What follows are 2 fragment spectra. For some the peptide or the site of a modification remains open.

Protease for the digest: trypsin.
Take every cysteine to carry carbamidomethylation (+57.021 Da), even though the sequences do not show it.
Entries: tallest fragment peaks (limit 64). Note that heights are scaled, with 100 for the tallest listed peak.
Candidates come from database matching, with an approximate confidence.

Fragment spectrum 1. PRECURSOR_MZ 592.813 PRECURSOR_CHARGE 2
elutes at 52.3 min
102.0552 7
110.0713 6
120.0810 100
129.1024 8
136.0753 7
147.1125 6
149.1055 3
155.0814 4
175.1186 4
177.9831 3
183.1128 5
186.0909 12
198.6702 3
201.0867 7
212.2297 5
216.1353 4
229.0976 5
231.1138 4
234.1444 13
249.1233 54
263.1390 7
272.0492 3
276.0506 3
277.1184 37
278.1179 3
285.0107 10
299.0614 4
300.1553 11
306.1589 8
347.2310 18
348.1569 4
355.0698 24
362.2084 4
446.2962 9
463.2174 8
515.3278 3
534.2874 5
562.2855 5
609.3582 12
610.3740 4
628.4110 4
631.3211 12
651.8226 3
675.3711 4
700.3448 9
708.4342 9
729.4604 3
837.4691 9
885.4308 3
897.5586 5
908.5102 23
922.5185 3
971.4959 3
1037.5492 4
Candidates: {"FT(+27.99)AEVYVLSK": "70%", "(+27.99)-FTAEVYVLSK": "20%"}
Localization is not certain.
Labelled peaks (best match): y(1) at 147.1125; y(2) at 234.1444; y(3) at 347.2310; y(4) at 446.2962; y(5) at 609.3582; y(6) at 708.4342; y(7) at 837.4691; y(8) at 908.5102; y(9) at 1037.5492; b(2) at 277.1184; b(3) at 348.1569; y(1)-H2O at 129.1024; y(2)-H2O at 216.1353; a(2) at 249.1233; int(T(+27.99)A) at 201.0867; int(VY) at 263.1390; int(AEV) at 300.1553; int(VYV) at 362.2084; int(AEVY) at 463.2174; Imm-E at 102.0552; Imm-F at 120.0810; Imm-Y at 136.0753

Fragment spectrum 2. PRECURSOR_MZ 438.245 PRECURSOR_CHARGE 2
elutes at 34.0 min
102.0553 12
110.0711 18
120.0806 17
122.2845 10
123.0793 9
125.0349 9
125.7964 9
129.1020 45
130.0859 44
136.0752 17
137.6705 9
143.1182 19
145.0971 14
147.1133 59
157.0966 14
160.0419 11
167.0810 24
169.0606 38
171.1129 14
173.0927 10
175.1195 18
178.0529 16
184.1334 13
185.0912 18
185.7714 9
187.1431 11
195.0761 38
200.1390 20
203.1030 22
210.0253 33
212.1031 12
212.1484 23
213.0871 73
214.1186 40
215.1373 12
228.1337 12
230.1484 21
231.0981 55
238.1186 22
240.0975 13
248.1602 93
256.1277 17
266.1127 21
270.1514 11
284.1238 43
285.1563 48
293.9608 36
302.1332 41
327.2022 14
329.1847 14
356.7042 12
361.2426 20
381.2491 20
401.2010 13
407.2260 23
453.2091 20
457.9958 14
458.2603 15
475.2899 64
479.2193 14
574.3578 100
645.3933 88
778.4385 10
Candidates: {"(+27.99)-TTAVNITK": "90%"}
Labelled peaks: y(1) at 147.1133; y(2) at 248.1602; y(3) at 361.2426; y(4) at 475.2899; y(5) at 574.3578; y(6) at 645.3933; b(2) at 231.0981; b(3) at 302.1332; b(4) at 401.2010; y(1)-H2O at 129.1020; y(1)-NH3 at 130.0859; y(2)-H2O at 230.1484; y(4)-NH3 at 458.2603; b(2)-H2O at 213.0871; b(3)-H2O at 284.1238; a(1) at 102.0553; a(2) at 203.1030; int(AV-CO) at 143.1182; int(TA-CO) at 145.0971; int(AV) at 171.1129; int(TA) at 173.0927; int(IT-CO) at 187.1431; int(NI-CO) at 200.1390; int(VN) at 214.1186; int(IT) at 215.1373; int(NI) at 228.1337; int(AVN) at 285.1563; int(VNI) at 327.2022; int(NIT) at 329.1847